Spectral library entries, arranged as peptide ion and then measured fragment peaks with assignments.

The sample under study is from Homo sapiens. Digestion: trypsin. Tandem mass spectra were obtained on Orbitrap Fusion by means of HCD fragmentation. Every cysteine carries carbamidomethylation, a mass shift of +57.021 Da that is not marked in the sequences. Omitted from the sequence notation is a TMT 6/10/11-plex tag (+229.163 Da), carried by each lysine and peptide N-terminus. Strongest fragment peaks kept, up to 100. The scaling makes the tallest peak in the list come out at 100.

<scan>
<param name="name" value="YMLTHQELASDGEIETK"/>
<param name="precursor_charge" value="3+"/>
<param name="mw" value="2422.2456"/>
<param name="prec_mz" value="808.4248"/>
<productMz>120.0805 136.0755 155.0937 159.0916 173.1499 175.1188 176.1600 188.1602 212.1033 215.1379 226.2511 226.2835 230.1127 230.1696 239.1133 240.0970 248.1805 258.1077 266.1247 344.1727 354.1679 359.2104 365.2383 371.1916 376.2751 393.2342 395.1661 409.2620 416.2225 424.2383 429.2312 433.2950 438.2355 446.7485 477.3224 488.2676 493.2562 502.2649 524.2725 544.2780 552.7878 557.7789 558.2747 566.2816 566.7853 588.3340 588.8190 600.8263 606.3646 609.3487 609.8353 614.8162 623.3301 637.3558 645.8294 658.8504 694.3738 702.8508 710.4135 719.4520 720.3940 727.3836 737.3754 738.4032 740.4033 770.3943 770.8971 784.3884 788.3803 803.9127 804.4016 812.8892 813.4093 832.4319 847.4620 848.4819 857.4494 875.4646 902.4286 905.5122 914.4628 970.9813 982.4594 999.4797 1003.5224 1019.4917 1020.5297 1025.4976 1026.8224 1028.9878 1086.5061 1107.5699 1132.5480 1134.5332 1160.5907 1178.6053 1291.6827 1404.6812 1420.7322 1451.1794</productMz>
<ab>4 14 6 9 4 11 4 6 5 5 9 18 5 55 5 6 9 16 8 4 5 6 5 7 34 12 5 6 7 13 13 4 36 58 50 16 5 73 26 8 23 7 15 5 100 14 5 5 45 9 8 6 23 39 25 8 14 18 6 28 27 5 21 91 5 6 7 6 4 10 16 4 7 14 12 11 7 34 6 38 5 13 5 33 6 7 20 8 4 5 4 29 7 6 5 26 7 4 5 4</ab>
<assignment>"" "immonium Y" "" "" "" "" "" "" "" "int(LT)" "" "" "int(QE-CO)" "whole tag" "int(TH)" "int(QE-H2O)" "" "int(QE)" "int(HQ)" "" "" "" "a1+" "int(QEL)" "y1+" "b1+" "int(HQE)" "" "" "" "b5-H2O++" "" "b5++" "" "y2+" "" "b6-H2O++" "b6++" "b2+" "" "" "b7-H2O++" "b7-NH3++" "" "b7++" "" "" "" "y3+" "" "" "b8-NH3++" "b8++" "b3+" "" "b9++" "" "" "a4+" "y4+" "b4-H2O+" "" "" "b4+" "" "" "" "" "b12++" "" "" "" "" "" "a5+" "y5+" "b5-H2O+" "b5+" "" "y6+" "" "" "" "" "b6+" "" "y7+" "" "" "" "" "y8+" "" "" "y9-H2O+" "y9+" "y10+" "" "y11+" ""</assignment>
</scan>
Estimated confidence: confident

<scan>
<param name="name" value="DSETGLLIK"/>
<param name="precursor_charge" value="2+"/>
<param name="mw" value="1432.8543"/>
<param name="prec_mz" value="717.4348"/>
<productMz>120.0806 136.0754 147.1130 155.0811 157.1332 158.0926 171.1133 173.1308 173.1498 175.1188 175.1574 186.1525 188.1596 199.1076 201.1228 219.1479 226.2642 227.1023 229.1677 230.1698 246.1561 248.1793 258.1452 261.1236 272.1626 273.2126 289.1169 301.1031 301.2450 315.2587 332.2325 343.2550 345.1958 373.2189 376.2751 400.2788 404.2374 432.2292 447.3134 448.3244 472.2782 489.3598 513.3577 533.2760 543.2645 561.2710 585.3622 601.3120 602.4423 604.3381 605.3501 614.4009 618.3032 634.3255 644.3116 662.3158 663.3300 681.9036 686.4030 695.4251 701.3362 708.4261 708.9372 709.4156 715.5341 719.3380 743.4475 755.4272 772.5543 787.4241 800.4378 804.4288 814.4785 816.4270 831.4351 832.4230 844.4590 845.4749 873.6094 888.4560 901.4910 915.5438 917.5161 927.4895 928.5159 943.5248 945.5090 1002.6500 1058.5856 1074.4984 1076.6185 1089.6700 1090.6486 1204.7107 1205.6968 1232.6892 1258.7223 1261.7262 1275.7273 1276.7325</productMz>
<ab>21 11 3 2 3 3 3 2 6 14 5 6 9 3 2 3 11 3 5 100 5 20 6 7 4 9 3 3 2 4 3 4 30 3 74 2 5 12 8 3 4 33 3 13 3 24 3 3 20 3 17 3 3 6 3 12 3 2 5 5 3 11 5 8 6 29 11 2 14 3 3 20 7 3 3 56 3 2 13 3 3 3 5 3 3 14 49 4 20 3 4 15 10 10 5 2 6 5 17 46</ab>
<assignment>"" "" "" "" "" "" "int(GL)" "" "" "" "" "" "" "" "" "" "" "" "" "whole tag" "" "" "" "" "int(TGL)" "" "" "" "" "" "" "" "b1+" "" "y1+" "" "a2+" "b2+" "" "" "" "y2+" "" "a3+" "b3-H2O+" "b3+" "" "" "y3+" "" "" "" "" "a4+" "b4-H2O+" "b4+" "" "" "" "" "b5-H2O+" "prec-H2O++" "" "" "y4+" "b5+" "" "" "y5+" "" "" "a6+" "" "" "" "b6+" "" "" "" "" "" "" "a7+" "b7-H2O+" "" "" "b7+" "y7+" "b8+" "" "" "y8+" "" "" "" "" "" "" "" ""</assignment>
</scan>
Estimated confidence: confident

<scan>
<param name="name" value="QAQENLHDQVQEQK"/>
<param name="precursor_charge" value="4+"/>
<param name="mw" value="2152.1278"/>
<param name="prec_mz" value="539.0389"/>
<productMz>184.0714 185.8569 202.0829 226.2828 230.1697 235.5440 241.0826 243.6658 244.1560 253.0919 297.1181 299.6715 315.1288 358.2292 376.2742 381.1490 416.2957 429.2647 446.2925 447.3082 487.3040 496.3324 504.3355 505.6592 511.6667 525.7786 557.3206 561.3491 574.7802 583.2921 591.8038 592.7927 598.3401 633.3640 633.8200 634.3810 647.3218 662.4059 682.8643 686.3667 696.8545 744.4036 800.2420 800.4020 885.5000 913.4966 918.6506 921.4508 1411.8770</productMz>
<ab>8 8 15 36 70 7 17 12 9 20 15 10 17 34 92 11 11 30 15 14 39 9 48 13 20 15 13 17 17 100 60 9 10 50 14 12 81 44 12 14 11 13 9 47 12 53 14 10 10</ab>
<assignment>"" "" "" "" "whole tag" "" "" "" "y2-NH3++" "int(HD)" "" "" "" "b1+" "y1+" "int(HDQ)" "" "b2+" "" "" "y2-NH3+" "" "y2+" "" "" "b7++" "b3+" "" "b8-NH3++" "b8++" "" "" "" "" "" "" "b9++" "" "" "b4+" "b10++" "y4-NH3+" "" "b5+" "a6+" "b6+" "" "" ""</assignment>
</scan>
Estimated confidence: confident

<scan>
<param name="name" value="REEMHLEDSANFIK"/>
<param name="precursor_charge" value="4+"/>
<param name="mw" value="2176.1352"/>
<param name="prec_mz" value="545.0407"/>
<productMz>120.0805 136.0756 158.0921 159.0774 175.1185 186.0861 201.2758 203.0677 217.0970 226.2698 230.1700 233.1647 234.1242 243.1340 243.7808 245.0935 245.1821 248.1804 256.0948 262.1177 288.1317 295.4917 304.8243 322.6819 330.1811 331.2560 343.2527 359.2439 374.2039 375.2704 376.2752 385.5312 386.2677 388.2027 417.8696 423.8734 434.2188 434.7349 437.5483 442.2359 442.7345 444.3037 446.8810 447.5451 452.8831 456.2321 456.7315 489.3592 491.2794 499.2792 499.7769 509.8262 512.7715 513.2706 515.3135 563.7922 568.7994 569.2867 569.7886 577.7936 586.3057 586.7984 599.3283 626.3016 635.3070 636.4182 636.8045 637.4316 644.3564 646.4088 661.3067 663.8183 664.8287 669.8207 678.3343 678.8233 691.3337 700.3412 705.3362 714.3414 747.4062 748.8545 750.4716 757.3590 758.3694 762.3555 762.8542 771.3647 775.3943 822.3787 861.4594 862.4651 884.4587 912.4496 921.2532 932.5635</productMz>
<ab>69 3 1 3 4 2 1 1 2 9 19 4 4 2 1 1 1 4 1 2 2 2 2 5 2 2 2 2 1 4 100 5 2 4 2 8 2 2 2 1 21 6 9 2 8 2 44 42 1 4 4 9 2 14 2 4 2 2 3 20 3 2 2 5 42 7 2 3 3 2 2 2 5 16 1 23 3 3 6 10 2 3 3 3 4 3 3 18 4 1 2 4 2 6 1 2</ab>
<assignment>"immonium F" "" "int(AN-CO)" "int(SA)" "" "int(AN)" "" "int(DS)" "" "" "whole tag" "" "int(NF-CO)" "int(LE)" "" "" "y2++" "" "" "int(NF)" "" "" "b5+++" "b3++" "" "" "" "y1-NH3+" "" "" "y1+" "b7+++" "b1+" "b4++" "" "b8+++" "" "" "" "" "" "" "" "" "b9+++" "" "b5++" "y2+" "" "" "" "" "" "b6++" "b2+" "" "" "b7-NH3++" "b7-NH3++ isotope" "b7++" "" "" "" "b8-H2O++" "b8++" "y3+" "" "" "b3+" "" "" "" "" "b9-H2O++" "" "b9++" "" "" "b10-H2O++" "b10++" "" "" "y4+" "" "b4-NH3+" "b11-H2O++" "b11-NH3++" "b11++" "b4+" "" "" "" "a5+" "b5+" "" ""</assignment>
</scan>
Estimated confidence: confident

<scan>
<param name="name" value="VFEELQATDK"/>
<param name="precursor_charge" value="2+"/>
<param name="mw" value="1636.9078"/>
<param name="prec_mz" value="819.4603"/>
<productMz>173.1494 175.1563 176.1594 186.1524 188.1590 199.0652 226.2611 229.1661 230.1696 277.1187 301.2430 313.2422 329.2376 376.2748 406.1607 448.3163 476.3076 491.3052 527.4968 574.3378 577.3526 592.3443 605.3489 663.3851 706.4008 734.3907 773.4401 774.4230 775.4161 791.4446 810.9490 837.6693 847.4755 864.4983 904.5223 947.5475 975.5320 1015.5473 1033.5686 1046.5637 1162.5996 1262.6427 1280.6427 1291.6483 1309.6782 1408.7445 1462.7445 1463.7733 1465.7761 1479.7931 1480.7882 1482.7988</productMz>
<ab>5 4 4 3 6 2 16 2 100 5 31 3 45 53 6 3 13 11 2 2 8 12 26 21 11 36 3 5 2 12 4 2 22 6 11 6 24 2 10 9 7 11 4 2 17 4 4 5 5 8 17 14</ab>
<assignment>"" "" "" "" "" "" "" "" "whole tag" "int(FE)" "a1+" "" "b1+" "y1+" "int(FEE)" "" "b2+" "y2+" "" "y3-H2O+" "a3+" "y3+" "b3+" "y4+" "" "b4+" "y5-H2O+" "y5-NH3+" "" "y5+" "prec-NH3++" "" "b5+" "" "y6+" "" "b6+" "" "y7+" "b7+" "" "b9+" "" "" "y9+" "" "" "" "" "" "" ""</assignment>
</scan>
Estimated confidence: confident

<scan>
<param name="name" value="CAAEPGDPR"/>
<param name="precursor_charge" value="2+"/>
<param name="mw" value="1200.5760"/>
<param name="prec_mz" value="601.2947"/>
<productMz>140.0813 157.1077 158.0919 175.1185 212.1390 213.1226 226.2759 230.1701 254.1607 255.1442 270.1080 272.1709 359.2125 362.2048 376.2758 390.1999 433.2415 461.2369 472.2969 504.2755 532.2737 573.3455 633.3199 661.3163 815.3932 858.4304 930.4172</productMz>
<ab>3 1 3 27 1 1 1 11 3 9 2 100 2 4 1 10 3 9 1 3 12 2 6 20 1 2 17</ab>
<assignment>"" "y1-H2O+" "y1-NH3+" "y1+" "" "" "" "whole tag" "y2-H2O+" "y2-NH3+" "int(PGD)" "y2+" "" "a1+" "" "b1+" "a2+" "b2+" "" "a3+" "b3+" "" "a4+" "b4+" "b6+" "" "b7+"</assignment>
</scan>
Estimated confidence: confident